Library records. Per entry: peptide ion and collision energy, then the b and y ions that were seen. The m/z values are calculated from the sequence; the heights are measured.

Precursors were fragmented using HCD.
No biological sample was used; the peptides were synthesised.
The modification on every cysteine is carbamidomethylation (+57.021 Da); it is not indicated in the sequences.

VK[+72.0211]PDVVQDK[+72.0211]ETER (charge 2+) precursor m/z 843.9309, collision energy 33
1387.670: 100 = y11
1290.617: 8 = y10
1175.590: 15 = y9
1076.522: 22 = y8
977.453: 22 = y7
849.395: 12 = y6
794.397: 2 = y12²⁺
734.368: 15 = y5
710.408: 1 = b6
694.339: 12 = y11²⁺
611.340: 1 = b5
538.765: 1 = y8²⁺
534.252: 3 = y4
512.271: 2 = b4
489.230: 1 = y7²⁺
405.209: 4 = y3
397.245: 1 = b3
304.162: 1 = y2
300.192: 24 = b2
175.119: 7 = y1

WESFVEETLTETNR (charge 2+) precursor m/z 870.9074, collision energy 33
1554.728: 9 = y13
1425.686: 69 = y12
1338.654: 26 = y11
1222.563: 15 = b10
1191.585: 63 = y10
1092.517: 100 = y9
963.474: 47 = y8
834.432: 45 = y7
733.384: 20 = y6
649.298: 6 = b5
620.300: 29 = y5
519.252: 11 = y4
403.161: 20 = b3
390.210: 15 = y3
316.129: 44 = b2
289.162: 6 = y2
175.119: 31 = y1

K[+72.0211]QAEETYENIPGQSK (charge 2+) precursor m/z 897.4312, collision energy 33
1465.681: 12 = y13
1394.643: 5 = y12
1278.585: 2 = b10
1265.601: 4 = y11
1165.501: 3 = b9
1136.558: 10 = y10
1035.510: 5 = y9
872.447: 5 = y8
743.405: 5 = y7
658.304: 4 = b5
629.362: 6 = y6
529.262: 5 = b4
516.278: 100 = y5
419.225: 6 = y4
400.219: 15 = b3
362.203: 2 = y3
329.182: 26 = b2
234.145: 5 = y2
147.113: 4 = y1

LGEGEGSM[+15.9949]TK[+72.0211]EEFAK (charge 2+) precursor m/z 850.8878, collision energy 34
1401.620: 27 = y12
1344.599: 14 = y11
1215.556: 50 = y10
1158.535: 16 = y9
1071.503: 23 = y8
924.467: 45 = y7
823.420: 24 = y6
623.304: 49 = y5
494.261: 51 = y4
365.218: 36 = y3
357.177: 24 = b4
300.155: 21 = b3
218.150: 54 = y2
171.113: 41 = b2
147.113: 100 = y1

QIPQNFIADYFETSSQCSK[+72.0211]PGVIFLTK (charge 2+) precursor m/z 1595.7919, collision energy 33
874.540: 100 = y8
621.397: 16 = y5
508.313: 27 = y4
248.160: 9 = y2
242.150: 9 = b2
147.113: 8 = y1

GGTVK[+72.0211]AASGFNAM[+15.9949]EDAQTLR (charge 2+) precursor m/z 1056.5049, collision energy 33
1597.728: 62 = y15
1526.690: 43 = y14
1455.653: 97 = y13
1368.621: 49 = y12
1311.600: 32 = y11
1164.531: 47 = y10
1050.488: 43 = y9
979.451: 16 = y8
832.416: 30 = y7
703.373: 31 = y6
657.357: 13 = b7
588.346: 100 = y5
586.320: 19 = b6
517.309: 17 = y4
515.282: 20 = b5
389.251: 22 = y3
315.166: 38 = b4
288.203: 16 = y2
216.098: 44 = b3
175.119: 73 = y1

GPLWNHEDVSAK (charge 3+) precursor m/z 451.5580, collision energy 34
899.422: 33 = y8
785.379: 37 = y7
648.323: 31 = y11²⁺
648.320: 31 = y6
599.796: 27 = y10²⁺
543.254: 29 = y9²⁺
519.277: 26 = y5
450.215: 26 = y8²⁺
404.250: 30 = y4
393.193: 33 = y7²⁺
353.177: 4 = b6²⁺
305.182: 29 = y3
268.166: 11 = b3
218.150: 29 = y2
155.081: 100 = b2
147.113: 75 = y1

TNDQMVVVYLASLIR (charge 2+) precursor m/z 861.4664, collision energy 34
1506.835: 12 = y13
1391.808: 10 = y12
1263.749: 36 = y11
1132.709: 65 = y10
1033.641: 100 = y9
934.572: 62 = y8
835.504: 50 = y7
788.361: 4 = b7
689.292: 6 = b6
672.440: 16 = y6
590.224: 12 = b5
559.356: 15 = y5
488.319: 10 = y4
459.183: 15 = b4
401.287: 3 = y3
331.125: 21 = b3
288.203: 3 = y2
216.098: 18 = b2
175.119: 14 = y1

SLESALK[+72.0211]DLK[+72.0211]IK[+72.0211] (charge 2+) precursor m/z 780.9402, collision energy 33
1229.662: 2 = b10
1029.546: 12 = b9
960.561: 2 = y6
916.462: 14 = b8
801.435: 6 = b7
645.418: 2 = y4
601.319: 11 = b6
532.334: 16 = y3
488.235: 12 = b5
417.198: 3 = b4
332.218: 79 = y2
330.166: 8 = b3
219.134: 100 = y1
201.123: 19 = b2

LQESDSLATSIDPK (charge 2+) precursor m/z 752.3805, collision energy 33
1133.568: 16 = y11
1046.536: 10 = y10
931.509: 18 = y9
844.477: 11 = y8
731.393: 87 = y7
660.356: 19 = y6
559.309: 11 = y5
371.193: 9 = b3
359.193: 34 = y3
244.166: 100 = y2
242.150: 65 = b2
147.113: 99 = y1